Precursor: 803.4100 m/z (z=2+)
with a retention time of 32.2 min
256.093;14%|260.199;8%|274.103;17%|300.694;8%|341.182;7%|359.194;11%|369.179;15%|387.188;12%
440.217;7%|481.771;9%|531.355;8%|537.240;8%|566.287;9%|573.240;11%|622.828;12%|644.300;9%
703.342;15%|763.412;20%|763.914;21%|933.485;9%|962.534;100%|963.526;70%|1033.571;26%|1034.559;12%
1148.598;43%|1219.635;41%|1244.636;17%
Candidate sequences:
#1 AN[Deamidated]SLAN[Deamidated]APGNYSAIIK (prob. 85%)
Chemical formula: C70H112N18O25
Calculated mass: 1604.8046 Da
Error: +0.5 ppm
Share of listed intensity explained: 61%
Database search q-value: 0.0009
Protein: Penicillin-binding protein A (pbpA, A0A0D8FUB7)
Location: 31-46
Organism: Ferrimicrobium acidiphilum
Observed mass: 1604.805 Da
Stretches of unproven order: A1-S3, P8-Y11, S12-I14, I15-K16
Fragment assignments: y2 (260.199) | y5 (531.355) | y9 (962.534) | y9++ (481.771) | y10 (1033.571) | y11 (1148.598) | y12 (1219.635) | b3 (274.103) | b4 (387.188) | b7 (644.300) | y11-NH3++ (566.287) | b3-H2O (256.093) | b4-H2O (369.179) | b5-H2O (440.217) | a4 (359.194)

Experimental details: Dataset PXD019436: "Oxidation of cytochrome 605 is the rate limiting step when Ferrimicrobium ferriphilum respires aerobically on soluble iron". The specimen is from Ferrimicrobium acidiphilum DSM 19497. Conditions of this sample: strain: DSM 19497; material: cells. For digestion, trypsin was used. Run on Orbitrap Fusion, fragmented with HCD.